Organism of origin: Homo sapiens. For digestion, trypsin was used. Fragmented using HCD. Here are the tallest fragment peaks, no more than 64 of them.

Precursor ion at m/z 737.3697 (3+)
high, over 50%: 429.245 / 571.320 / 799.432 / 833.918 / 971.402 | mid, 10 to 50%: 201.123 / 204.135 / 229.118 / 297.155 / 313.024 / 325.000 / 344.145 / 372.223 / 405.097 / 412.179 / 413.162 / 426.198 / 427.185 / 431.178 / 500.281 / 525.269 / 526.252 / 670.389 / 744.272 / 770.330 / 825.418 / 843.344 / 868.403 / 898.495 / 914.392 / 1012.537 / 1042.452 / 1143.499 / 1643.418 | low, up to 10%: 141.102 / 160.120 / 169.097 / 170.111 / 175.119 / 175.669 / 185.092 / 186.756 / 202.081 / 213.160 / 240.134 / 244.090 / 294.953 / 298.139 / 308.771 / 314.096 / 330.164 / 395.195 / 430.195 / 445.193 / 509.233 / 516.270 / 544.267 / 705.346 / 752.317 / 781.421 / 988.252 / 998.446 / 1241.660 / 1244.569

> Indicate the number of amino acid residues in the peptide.
The peptide is 23 residues long.

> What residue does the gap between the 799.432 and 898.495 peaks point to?
Here the gap is 99.063, a match for valine (V) with its residue mass of 99.068.

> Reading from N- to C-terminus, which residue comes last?
Lysine, symbol K.

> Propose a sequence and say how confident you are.
VEN[Deamidated]SIPAAGETQNVEVAAGPAGK (very high, 99%)

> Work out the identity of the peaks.
mz,ion
141.102,internal PA-CO
169.097,internal PA
201.123,a2
204.135,y2
229.118,b2
240.134,internal PAA
297.155,internal PAAG
344.145,b3
372.223,y4
413.162,b4-H2O
426.198,internal PAAGE
429.245,y5
431.178,b4
445.193,internal EN[Deamidated]SI
500.281,y6
516.270,a5
526.252,b5-H2O
544.267,b5
571.320,y7
670.389,y8
705.346,y15-H2O^2
781.421,y9-H2O
799.432,y9
825.418,y18-NH3^2
833.918,y18^2
898.495,y10
1012.537,y11
1241.660,y13

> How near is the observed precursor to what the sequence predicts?
By calculation the m/z is 737.3694, which means an error of +0.5 ppm.